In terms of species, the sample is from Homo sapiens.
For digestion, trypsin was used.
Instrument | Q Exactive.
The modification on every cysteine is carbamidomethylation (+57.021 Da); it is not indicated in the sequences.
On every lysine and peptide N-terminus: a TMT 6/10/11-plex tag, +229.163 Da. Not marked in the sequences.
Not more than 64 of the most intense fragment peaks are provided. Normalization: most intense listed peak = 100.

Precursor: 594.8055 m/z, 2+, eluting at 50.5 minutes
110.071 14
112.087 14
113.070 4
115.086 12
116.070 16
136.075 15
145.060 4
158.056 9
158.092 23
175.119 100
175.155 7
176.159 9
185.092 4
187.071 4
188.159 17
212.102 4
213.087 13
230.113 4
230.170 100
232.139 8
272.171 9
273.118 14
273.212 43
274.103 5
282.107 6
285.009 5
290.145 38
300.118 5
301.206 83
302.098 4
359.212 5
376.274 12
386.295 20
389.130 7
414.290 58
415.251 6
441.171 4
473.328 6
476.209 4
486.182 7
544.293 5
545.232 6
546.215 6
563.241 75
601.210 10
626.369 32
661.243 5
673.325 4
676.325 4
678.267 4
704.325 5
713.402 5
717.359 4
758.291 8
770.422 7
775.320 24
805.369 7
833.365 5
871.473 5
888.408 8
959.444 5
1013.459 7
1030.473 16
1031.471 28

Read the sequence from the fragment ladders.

Precursor record: m/z 594.8055 | charge 2+ | neutral mass 1187.596 Da.

y series (read from the C-terminus; start 19.018, water plus a proton):
y1 175.119: +156.101 = R
y2 290.145: +115.026 = D
y? 476.209: +186.064 = a gap that could be W, or A + D, or E + G
y? 563.241: +87.032 = S
y? 678.267: +115.026 = D
y? 775.320: +97.053 = P
y? 888.408: +113.088 = L/I
Remainder from the last y ion to MH+: 300.20 = A with the terminal +229.16

b ions in order from the N-terminus, measured from a proton (1.007):
b1 301.206: +300.199 = A with the terminal +229.16
b2 414.290: +113.084 = L/I
b4 626.369: +212.079 = a gap that could be D + P
b5 713.402: +87.033 = S
b6 770.422: +57.020 = G
Last b -> MH+ - H2O (whole peptide): 400.17 = a gap (residues unknown)

Joining the ladders at b 770.422 and y 290.145: 129.04 = E

The sequence assigned to this spectrum is ALPDSGEDR, and its computed mass is 1187.599 Da. Note that the steps do not separate L from I.

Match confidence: 99%
Interpreted peaks: R-NH3 immonium 112.087, SG internal 145.060, y1-NH3 158.092, y1 175.119, PD-CO internal 185.092, GE internal 187.071, PD internal 213.087, cleaved tag 230.170, y2-NH3 273.118, a1 273.212, SGE internal 274.103, PDS-H2O internal 282.107, y2 290.145, PDS internal 300.118, b1 301.206, GED internal 302.098, a2 386.295, DSGE internal 389.130, b2 414.290, y4 476.209, PDSGE internal 486.182, y5-H2O 545.232, y5-NH3 546.215, y5 563.241, PDSGED internal 601.210, b4 626.369, y6-NH3 661.243, y6 678.267, b5 713.402, y7-NH3 758.291, b6 770.422, y7 775.320, y8 888.408